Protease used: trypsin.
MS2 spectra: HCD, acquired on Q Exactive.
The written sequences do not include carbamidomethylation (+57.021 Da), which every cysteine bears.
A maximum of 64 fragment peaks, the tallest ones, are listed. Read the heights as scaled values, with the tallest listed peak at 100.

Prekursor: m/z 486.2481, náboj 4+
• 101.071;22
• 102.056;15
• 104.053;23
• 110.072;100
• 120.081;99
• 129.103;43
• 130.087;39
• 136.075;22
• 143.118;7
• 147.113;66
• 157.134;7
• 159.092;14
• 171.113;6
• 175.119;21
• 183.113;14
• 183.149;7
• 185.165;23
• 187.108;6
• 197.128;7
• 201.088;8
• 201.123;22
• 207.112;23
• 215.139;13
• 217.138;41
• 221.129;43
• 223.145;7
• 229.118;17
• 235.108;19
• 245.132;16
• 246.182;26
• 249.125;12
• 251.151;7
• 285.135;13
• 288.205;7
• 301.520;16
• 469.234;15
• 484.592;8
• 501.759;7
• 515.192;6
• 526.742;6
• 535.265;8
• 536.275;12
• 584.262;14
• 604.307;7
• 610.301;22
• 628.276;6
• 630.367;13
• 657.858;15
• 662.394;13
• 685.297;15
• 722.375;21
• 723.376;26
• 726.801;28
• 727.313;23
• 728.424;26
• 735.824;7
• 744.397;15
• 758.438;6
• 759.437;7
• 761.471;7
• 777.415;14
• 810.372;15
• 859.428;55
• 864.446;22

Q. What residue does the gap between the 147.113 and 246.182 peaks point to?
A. A difference of 99.069 is observed; it matches valine (V), residue mass 99.068.

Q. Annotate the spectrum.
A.
147.113: y1 +K
246.182: y2 +V
662.394: y6
777.415: y7 +D
864.446: y8 +S
657.858: y12(2+)
484.592: y13(3+) +H
610.301: y16(3+) +DDF
229.118: b2 +LD
628.276: b5 +DFH
129.103: y1-18
130.087: y1-17
810.372: b7-18
201.123: a2
515.192: internal DDFH
104.053: Imm-M
110.072: Imm-H
120.081: Imm-F

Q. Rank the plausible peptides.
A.
1. LDDFHLSIHSDMATIVK | 99%

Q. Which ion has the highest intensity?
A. m/z 110.072 is labelled Imm-H, which refers to the immonium ion of histidine.

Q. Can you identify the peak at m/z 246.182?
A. The ion at m/z 246.182 is y2, corresponding to the last 2 residues (VK), charge 1+.